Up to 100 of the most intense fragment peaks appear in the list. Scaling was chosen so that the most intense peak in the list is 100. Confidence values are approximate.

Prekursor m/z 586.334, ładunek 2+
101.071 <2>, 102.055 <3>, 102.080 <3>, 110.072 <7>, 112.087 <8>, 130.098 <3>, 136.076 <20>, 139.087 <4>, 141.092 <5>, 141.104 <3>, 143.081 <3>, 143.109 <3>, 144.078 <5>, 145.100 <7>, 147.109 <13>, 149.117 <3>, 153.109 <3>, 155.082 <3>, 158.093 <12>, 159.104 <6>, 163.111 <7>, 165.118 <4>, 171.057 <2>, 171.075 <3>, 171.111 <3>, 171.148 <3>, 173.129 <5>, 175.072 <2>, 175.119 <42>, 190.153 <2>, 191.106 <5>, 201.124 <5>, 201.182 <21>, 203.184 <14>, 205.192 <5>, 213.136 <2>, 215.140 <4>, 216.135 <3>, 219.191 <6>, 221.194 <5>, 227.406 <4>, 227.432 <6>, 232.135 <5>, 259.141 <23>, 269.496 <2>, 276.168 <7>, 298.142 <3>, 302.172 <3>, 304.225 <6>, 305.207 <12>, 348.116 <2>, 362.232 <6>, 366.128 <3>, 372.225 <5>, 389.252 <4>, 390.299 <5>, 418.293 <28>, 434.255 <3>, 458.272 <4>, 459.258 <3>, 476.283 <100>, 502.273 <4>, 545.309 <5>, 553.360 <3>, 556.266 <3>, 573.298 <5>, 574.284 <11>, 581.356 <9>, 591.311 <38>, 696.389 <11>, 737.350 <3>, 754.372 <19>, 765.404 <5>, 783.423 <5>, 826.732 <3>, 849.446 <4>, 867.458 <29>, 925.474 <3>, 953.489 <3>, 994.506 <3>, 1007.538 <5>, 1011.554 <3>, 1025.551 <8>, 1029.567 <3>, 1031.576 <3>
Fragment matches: imm(R-NH3) = 112.09, imm(Y) = 136.08, y1-NH3+ = 158.09, internal-SL-CO = 173.13, y1+ = 175.12, internal-SL = 201.12, internal-LT = 215.14, y2-NH3+ = 259.14, y2+ = 276.17, internal-SLT = 302.17, internal-YN[Deamidated]S = 366.13, y3-NH3+ = 372.23, y3+ = 389.25, a1+ = 390.30, b1+ = 418.29, y4-H2O+ = 458.27, y4-NH3+ = 459.26, y4+ = 476.28, a2+ = 553.36, y5-H2O+ = 573.30, y5-NH3+ = 574.28, b2+ = 581.36, y5+ = 591.31, b3+ = 696.39, y6-NH3+ = 737.35, y6+ = 754.37, b4-H2O+ = 765.40, b4+ = 783.42
Assignment: [iTRAQ8plex]-LYN[Deamidated]SLTR
Probability: 99%
PTMs: an iTRAQ 8-plex tag on the N-terminus and deamidation on N3; Formula: C45[13C]7H86N13[15N]O16; Share of listed intensity explained: 57%; Neutral mass: 1170.653 Da; Stretches of unproven order: none

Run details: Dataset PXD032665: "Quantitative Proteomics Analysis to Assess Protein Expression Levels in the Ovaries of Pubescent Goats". Sampled organism(s): Capra hircus. The sample: strain: Anhui white goat; material: ovary; itraq mix: prepubertal and pubertal ovaries. Proteins were proteolysed with trypsin. Analysis was carried out on Q Exactive HF.